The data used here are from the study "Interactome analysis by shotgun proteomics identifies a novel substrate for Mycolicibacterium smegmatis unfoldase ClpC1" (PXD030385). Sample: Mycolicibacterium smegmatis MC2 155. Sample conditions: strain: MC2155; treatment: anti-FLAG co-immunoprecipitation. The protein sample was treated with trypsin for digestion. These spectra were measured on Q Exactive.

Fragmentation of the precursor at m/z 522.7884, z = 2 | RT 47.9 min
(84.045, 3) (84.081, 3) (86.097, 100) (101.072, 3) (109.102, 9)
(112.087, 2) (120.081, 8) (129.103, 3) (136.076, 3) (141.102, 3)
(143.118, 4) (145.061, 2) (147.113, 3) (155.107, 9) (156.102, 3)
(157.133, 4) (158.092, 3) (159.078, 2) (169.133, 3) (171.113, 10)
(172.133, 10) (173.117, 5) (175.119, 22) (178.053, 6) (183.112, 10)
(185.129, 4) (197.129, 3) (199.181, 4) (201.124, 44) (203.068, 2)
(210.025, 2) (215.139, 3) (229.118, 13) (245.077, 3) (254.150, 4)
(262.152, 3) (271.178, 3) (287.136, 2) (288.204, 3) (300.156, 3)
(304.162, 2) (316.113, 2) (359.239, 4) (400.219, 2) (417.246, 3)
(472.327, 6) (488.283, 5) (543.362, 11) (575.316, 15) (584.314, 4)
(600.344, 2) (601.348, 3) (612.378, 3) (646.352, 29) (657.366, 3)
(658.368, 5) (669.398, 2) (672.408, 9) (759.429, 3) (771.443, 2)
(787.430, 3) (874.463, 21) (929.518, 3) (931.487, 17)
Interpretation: IGSDEALALR 99%
Calculated mass: 1043.5611 Da
Mass error: +1.1 ppm
Bonds covered: 9 of 9
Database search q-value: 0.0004
Protein: Transaldolase (tal, A0QWX9)
Position in protein: 220-229
Species: Mycolicibacterium smegmatis
Precursor neutral mass: 1043.562 Da
Order taken from the database: none
Ions assigned: immonium L/I (86.097); y1 (175.119); y8 (874.463); y9 (931.487); y5 (543.362); b2 (171.113); y6 (672.408); y4 (472.327); a2 (143.118); y3 (359.239); int. AL-CO (157.133); int. AL (185.129); y7 (787.430); y1-NH3 (158.092); immonium E-H2O (84.045); y2 (288.204); y2-NH3 (271.178); int. DE (245.077); int. GS (145.061); immonium R-NH3 (112.087); int. DEA (316.113); int. SD (203.068)